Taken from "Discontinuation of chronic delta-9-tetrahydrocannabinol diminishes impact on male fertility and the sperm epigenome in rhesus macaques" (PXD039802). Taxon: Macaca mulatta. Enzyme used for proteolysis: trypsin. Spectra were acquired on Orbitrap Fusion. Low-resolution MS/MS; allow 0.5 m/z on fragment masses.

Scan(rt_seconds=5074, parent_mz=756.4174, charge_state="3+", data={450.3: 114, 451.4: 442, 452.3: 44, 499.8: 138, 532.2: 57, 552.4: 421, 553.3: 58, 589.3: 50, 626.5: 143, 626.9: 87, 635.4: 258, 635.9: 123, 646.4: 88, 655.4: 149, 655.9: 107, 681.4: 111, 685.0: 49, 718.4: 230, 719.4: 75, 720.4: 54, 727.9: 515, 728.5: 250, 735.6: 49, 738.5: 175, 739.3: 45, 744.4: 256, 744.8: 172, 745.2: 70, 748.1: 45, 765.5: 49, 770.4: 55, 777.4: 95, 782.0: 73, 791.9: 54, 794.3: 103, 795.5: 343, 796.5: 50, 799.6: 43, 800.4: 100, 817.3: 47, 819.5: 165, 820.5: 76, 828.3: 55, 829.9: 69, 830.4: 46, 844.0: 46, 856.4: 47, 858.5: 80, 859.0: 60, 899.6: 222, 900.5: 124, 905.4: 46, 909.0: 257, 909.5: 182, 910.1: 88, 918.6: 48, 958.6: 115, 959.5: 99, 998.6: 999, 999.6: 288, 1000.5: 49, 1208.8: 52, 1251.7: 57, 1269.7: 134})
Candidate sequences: {"[TMTpro]-C[Carbamidomethyl]YTAVVPLTYGGETK[TMTpro]": 0.99}
Elemental formula: C90[13C]14H165N19[15N]4O30S; Matched intensity: 65%; Backbone bonds with an ion: 10 of 14; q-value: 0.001; Protein match: Joining chain of multimeric IgA and IgM (JCHAIN, A0A5F7ZI29)
Identified fragments:
y(1): 451.4
y(1) isotope: 452.3
b(6)++: 499.8
y(2): 552.4
y(2) isotope: 553.3
y(9)-H2O++: 626.5
y(9)++: 635.4
b(9)-H2O++: 646.4
b(9)++: 655.4
y(3): 681.4
y(10)++: 685.0
b(10)-H2O++: 727.9
y(4): 738.5
y(4) isotope: 739.3
b(11)++: 765.5
y(5)-H2O: 777.4
b(12)++: 794.3
y(5): 795.5
y(5) isotope: 796.5
b(4): 800.4
b(13)++: 858.5
b(5): 899.6
b(5) isotope: 900.5
b(14)++: 909.0
y(6): 958.6
b(6): 998.6
b(6) isotope: 999.6
b(8): 1208.8
y(9)-H2O: 1251.7
y(9): 1269.7